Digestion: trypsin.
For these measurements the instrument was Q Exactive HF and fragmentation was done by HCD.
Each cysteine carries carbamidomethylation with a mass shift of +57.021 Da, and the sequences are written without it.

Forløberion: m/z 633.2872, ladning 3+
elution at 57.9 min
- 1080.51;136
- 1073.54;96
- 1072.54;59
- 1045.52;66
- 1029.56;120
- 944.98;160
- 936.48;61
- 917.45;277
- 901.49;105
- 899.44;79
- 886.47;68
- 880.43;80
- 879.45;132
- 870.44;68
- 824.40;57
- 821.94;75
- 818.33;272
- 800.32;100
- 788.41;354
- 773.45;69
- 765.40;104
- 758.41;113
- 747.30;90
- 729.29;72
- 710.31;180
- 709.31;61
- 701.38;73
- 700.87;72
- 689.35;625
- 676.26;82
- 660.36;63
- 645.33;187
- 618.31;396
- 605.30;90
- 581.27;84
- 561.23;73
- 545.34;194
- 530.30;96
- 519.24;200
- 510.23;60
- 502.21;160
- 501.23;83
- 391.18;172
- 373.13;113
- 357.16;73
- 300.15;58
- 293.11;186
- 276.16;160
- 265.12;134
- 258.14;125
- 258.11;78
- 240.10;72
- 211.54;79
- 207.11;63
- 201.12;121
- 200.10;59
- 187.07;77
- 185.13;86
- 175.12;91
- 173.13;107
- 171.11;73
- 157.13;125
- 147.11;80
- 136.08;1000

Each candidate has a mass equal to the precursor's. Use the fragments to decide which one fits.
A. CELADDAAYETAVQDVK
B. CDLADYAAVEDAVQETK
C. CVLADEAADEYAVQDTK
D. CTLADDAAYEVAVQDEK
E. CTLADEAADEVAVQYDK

Chosen: D (CTLADDAAYEVAVQDEK).

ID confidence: 99%
Peak identities: y1 (147.11), y2 (276.16), y3 (391.18), y4 (519.24), y5 (618.31), y6 (689.35), y7 (788.41), y8 (917.45), y9 (1080.51), b5 (561.23), b6 (676.26), b7 (747.30), b8 (818.33), y2-H2O (258.14), y4-H2O (501.23), y4-NH3 (502.21), y8-H2O (899.44), b3-H2O (357.16), b7-H2O (729.29), b8-H2O (800.32), internal LA-CO (157.13), internal VA (171.11), internal LA (185.13), internal AD (187.07), internal DAA (258.11), internal YE-CO (265.12), internal YE (293.11), internal LAD (300.15), internal QDE (373.13), Y immonium (136.08)
Probable co-eluting peptide: HADSVAELGEQIDNLQR [z=3] - y1 (175.12), b5 (510.23), y4 (530.30), b6 (581.27), y5 (645.33), b7 (710.31), y6 (758.41), y7 (886.47), y9 (1072.54)